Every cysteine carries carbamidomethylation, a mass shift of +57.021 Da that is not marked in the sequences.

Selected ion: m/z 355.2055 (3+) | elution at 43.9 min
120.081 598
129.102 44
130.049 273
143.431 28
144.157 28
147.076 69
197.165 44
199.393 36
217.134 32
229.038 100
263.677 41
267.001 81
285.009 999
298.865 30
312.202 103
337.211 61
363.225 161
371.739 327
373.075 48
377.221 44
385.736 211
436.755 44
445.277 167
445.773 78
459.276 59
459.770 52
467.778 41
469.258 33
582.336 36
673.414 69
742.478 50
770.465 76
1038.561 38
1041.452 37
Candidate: KLRQPFFQ
ID confidence: firm
Modified residues: none
Precursor error: -2.6 ppm
Explained intensity: 34%
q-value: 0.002
Observed mass: 1062.595 Da
Residues the ladder does not order: K1-Q4
Explained peaks: F immonium = 120.081, y1-NH3 = 130.049, y1 = 147.076, b4 2+ = 263.677, b5 2+ = 312.202, b6-NH3 2+ = 377.221, b6 2+ = 385.736, b6 = 770.465

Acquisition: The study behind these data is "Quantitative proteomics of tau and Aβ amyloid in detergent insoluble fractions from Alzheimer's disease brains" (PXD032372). Biological source: Homo sapiens. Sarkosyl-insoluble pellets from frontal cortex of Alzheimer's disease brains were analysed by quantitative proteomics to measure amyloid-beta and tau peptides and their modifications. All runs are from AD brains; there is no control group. Experimental condition: material: frontal cortex; clinical group: Alzheimer's disease. Enzymatic digestion was performed using Lys-N. Instrument and fragmentation method: Orbitrap Eclipse, HCD.